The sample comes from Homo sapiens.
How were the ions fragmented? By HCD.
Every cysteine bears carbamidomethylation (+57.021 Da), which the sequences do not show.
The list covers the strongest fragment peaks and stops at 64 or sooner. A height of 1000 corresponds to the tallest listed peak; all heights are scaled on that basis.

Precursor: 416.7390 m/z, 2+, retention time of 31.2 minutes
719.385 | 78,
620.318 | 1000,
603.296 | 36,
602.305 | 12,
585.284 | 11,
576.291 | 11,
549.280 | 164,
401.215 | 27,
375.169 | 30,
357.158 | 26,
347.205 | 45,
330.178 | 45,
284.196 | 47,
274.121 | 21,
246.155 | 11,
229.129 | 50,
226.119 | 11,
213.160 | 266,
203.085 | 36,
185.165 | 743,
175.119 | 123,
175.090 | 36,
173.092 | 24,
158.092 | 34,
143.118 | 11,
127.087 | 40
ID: IVAMATAR
ID confidence: 99%
PTMs: none
Error: -0.3 ppm
Explained intensity: 96%
Bond coverage: 6 of 7
Protein match: Probable imidazolonepropionase (AMDHD1, Q96NU7)
Residues: 292-299
Organism: Homo sapiens
Precursor neutral mass: 831.463 Da
Order not shown by the fragments: M4-A5
Explained peaks: 175.119: y1, 246.155: y2, 347.205: y3, 549.280: y5, 620.318: y6, 719.385: y7, 213.160: b2, 284.196: b3, 158.092: y1-NH3, 229.129: y2-NH3, 330.178: y3-NH3, 401.215: y4-NH3, 602.305: y6-H2O, 603.296: y6-NH3, 185.165: a2, 173.092: internal AT, 175.090: internal AM-CO, 203.085: internal AM, 274.121: internal AMA, 375.169: internal AMAT